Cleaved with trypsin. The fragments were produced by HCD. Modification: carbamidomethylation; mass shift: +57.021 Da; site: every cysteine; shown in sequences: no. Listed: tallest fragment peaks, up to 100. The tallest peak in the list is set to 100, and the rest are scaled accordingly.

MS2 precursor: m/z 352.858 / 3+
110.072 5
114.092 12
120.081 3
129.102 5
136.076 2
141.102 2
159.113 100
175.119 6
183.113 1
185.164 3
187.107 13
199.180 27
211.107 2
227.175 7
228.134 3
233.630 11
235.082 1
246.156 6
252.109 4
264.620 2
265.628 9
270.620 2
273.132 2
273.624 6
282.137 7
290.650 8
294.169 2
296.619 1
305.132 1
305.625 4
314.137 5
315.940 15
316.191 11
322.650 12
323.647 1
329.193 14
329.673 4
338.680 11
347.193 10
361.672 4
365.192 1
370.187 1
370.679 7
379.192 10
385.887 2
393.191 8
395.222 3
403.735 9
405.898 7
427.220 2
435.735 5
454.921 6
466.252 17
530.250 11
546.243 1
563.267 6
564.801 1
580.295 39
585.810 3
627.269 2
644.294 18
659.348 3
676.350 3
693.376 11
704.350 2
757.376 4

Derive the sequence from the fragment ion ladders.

The precursor ion (m/z 352.858, charge 3+) has a neutral mass of 1055.552 Da.

The y series goes from the C-terminus, and its starting value is water plus a proton (19.018):
y1 175.119: +156.101 = R
y2 246.156: +71.037 = A
y3 393.191: +147.035 = M(+15.99)
y4 530.250: +137.059 = H
y5 644.294: +114.044 = N
y6 757.376: +113.082 = L/I
Spacing between the final y ion and MH+: 299.18 = an unresolved gap

Putting the steps together: <gap 299.18>LNHM(ox)AR. This is not a full sequence. Leu and Ile weigh the same, so both are written L.

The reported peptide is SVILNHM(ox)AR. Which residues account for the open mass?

SVI weighs 299.185, for the gap of 299.18.
Whole peptide: calculated 1055.555 Da, measured 1055.552.

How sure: very high, 99%
Assignments:
159.113,a2
580.295,y5-CH4SO
199.180,int IL-CO
644.294,y5
466.252,y4-CH4SO
329.193,y3-CH4SO
187.107,b2
322.650,y5++
530.250,y4
233.630,y4-CH4SO++
693.376,y6-CH4SO
379.192,y6++
347.193,y6-CH4SO++
403.735,y7-CH4SO++
265.628,y4++
290.650,y5-CH4SO++
393.191,y3
227.175,int IL
370.679,y6-NH3++
175.119,y1
246.156,y2
435.735,y7++
314.137,y5-NH3++
110.072,imm(H)
757.376,y6
252.109,int NH
228.134,int LN
627.269,y5-NH3
427.220,y7-NH3++
365.192,int LNH